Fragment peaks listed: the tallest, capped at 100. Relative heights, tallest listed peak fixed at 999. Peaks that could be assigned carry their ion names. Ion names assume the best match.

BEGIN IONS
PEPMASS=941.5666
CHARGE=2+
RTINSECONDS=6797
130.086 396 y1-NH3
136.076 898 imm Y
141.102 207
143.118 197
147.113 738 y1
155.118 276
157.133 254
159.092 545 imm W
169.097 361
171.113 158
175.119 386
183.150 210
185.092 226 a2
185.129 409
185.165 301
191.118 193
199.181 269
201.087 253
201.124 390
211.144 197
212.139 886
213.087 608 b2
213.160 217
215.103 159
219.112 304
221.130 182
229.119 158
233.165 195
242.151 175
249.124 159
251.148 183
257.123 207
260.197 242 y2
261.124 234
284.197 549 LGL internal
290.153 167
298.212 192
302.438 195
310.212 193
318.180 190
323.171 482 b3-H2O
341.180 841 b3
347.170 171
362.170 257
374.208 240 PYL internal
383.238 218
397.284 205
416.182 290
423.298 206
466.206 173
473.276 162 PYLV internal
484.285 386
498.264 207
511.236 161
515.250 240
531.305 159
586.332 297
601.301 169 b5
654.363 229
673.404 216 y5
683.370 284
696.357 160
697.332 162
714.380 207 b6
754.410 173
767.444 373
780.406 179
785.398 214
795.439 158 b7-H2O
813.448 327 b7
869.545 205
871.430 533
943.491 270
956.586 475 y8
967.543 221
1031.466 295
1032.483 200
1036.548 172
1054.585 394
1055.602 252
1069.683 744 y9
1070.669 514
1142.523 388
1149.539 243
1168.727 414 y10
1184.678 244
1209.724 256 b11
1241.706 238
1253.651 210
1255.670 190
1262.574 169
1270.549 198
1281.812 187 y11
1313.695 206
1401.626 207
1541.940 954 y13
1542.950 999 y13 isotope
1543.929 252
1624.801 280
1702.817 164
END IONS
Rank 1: [+26.0157]-EGKPYLVLGLLWQVIK
Posterior probability: 90%
Theoretical neutral mass: 1881.1128 Da
Mass error: +3.1 ppm
Bond coverage: 9 of 15
Protein: Plastin-2 (LCP1, P13796)
Residues: 218-233
Neutral mass: 1881.119 Da

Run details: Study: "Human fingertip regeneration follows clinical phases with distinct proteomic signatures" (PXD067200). Sample: Homo sapiens. Human fingertip amputations were treated with a silicone finger cap with a reservoir from which wound fluid was collected at regular intervals during regeneration. Wound fluid proteomes were profiled by gel-based LC-MS/MS to characterize four clinically defined regeneration phases (coagulation, hypergranulation, proliferation, epithelialization). Each wound fluid sample was separated on a gel and cut into several regions that were measured separately. Sample conditions: material: wound fluid; clinical group: fingertip amputation wound; treatment: silicone finger cap. The digesting enzyme was trypsin. Spectrometer: Q Exactive HF.